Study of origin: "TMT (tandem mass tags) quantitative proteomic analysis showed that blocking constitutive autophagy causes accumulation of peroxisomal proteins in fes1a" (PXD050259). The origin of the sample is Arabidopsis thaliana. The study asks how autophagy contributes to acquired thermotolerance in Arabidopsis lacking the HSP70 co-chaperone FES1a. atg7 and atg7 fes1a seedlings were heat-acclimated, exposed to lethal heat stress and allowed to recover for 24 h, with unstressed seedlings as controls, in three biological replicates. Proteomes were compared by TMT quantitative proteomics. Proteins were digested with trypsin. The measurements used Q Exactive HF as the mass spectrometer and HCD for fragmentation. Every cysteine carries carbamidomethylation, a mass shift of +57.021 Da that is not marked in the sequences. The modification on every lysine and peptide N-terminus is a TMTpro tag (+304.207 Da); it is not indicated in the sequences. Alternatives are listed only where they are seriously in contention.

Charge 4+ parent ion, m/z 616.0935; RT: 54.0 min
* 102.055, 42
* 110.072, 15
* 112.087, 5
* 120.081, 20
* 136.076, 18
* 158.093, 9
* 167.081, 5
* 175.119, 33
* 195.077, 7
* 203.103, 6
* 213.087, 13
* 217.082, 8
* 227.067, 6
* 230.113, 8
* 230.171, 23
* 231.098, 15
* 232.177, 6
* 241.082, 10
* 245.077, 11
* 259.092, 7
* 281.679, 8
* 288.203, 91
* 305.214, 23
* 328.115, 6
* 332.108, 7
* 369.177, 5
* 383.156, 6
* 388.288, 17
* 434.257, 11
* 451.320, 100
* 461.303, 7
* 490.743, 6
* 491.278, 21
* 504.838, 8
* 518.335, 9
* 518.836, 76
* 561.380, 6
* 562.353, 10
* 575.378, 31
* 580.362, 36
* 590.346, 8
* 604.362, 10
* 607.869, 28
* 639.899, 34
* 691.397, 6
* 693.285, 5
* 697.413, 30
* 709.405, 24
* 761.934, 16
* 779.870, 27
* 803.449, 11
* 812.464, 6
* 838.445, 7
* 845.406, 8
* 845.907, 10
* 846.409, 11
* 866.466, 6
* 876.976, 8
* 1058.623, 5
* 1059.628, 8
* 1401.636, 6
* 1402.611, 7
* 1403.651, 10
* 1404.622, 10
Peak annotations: 451.320 is y1 +K, 580.362 is y2 +E, 709.405 is y3 +E, 838.445 is y4 +E, 434.257 is b1 +E, 491.278 is b2 +G, 604.362 is b3 +L, 518.836 is b4++ +K, 575.378 is b5++ +L, 639.899 is b6++ +E, 697.413 is b7++ +D, 761.934 is b8++ +E, 812.464 is b9++ +T, 876.976 is b10++ +E, 562.353 is y2-H2O, 281.679 is y2-H2O++, 691.397 is y3-H2O, 803.449 is b9-H2O++, 203.103 is int. ET-CO, 213.087 is int. ET-H2O, 217.082 is int. ED-CO, 227.067 is int. ED-H2O, 231.098 is int. ET, 241.082 is int. EE-H2O, 245.077 is int. ED, 259.092 is int. EE, 102.055 is imm E, 305.214 is tag ion
Proposed sequence: EGLKLEDETEEEK (99%)
Theoretical neutral mass: 2460.3417 Da | Mass error: +1.3 ppm | Backbone bonds with an ion: 12 of 12 | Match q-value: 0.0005 | Neutral mass: 2460.345 Da | Order not shown by the fragments: none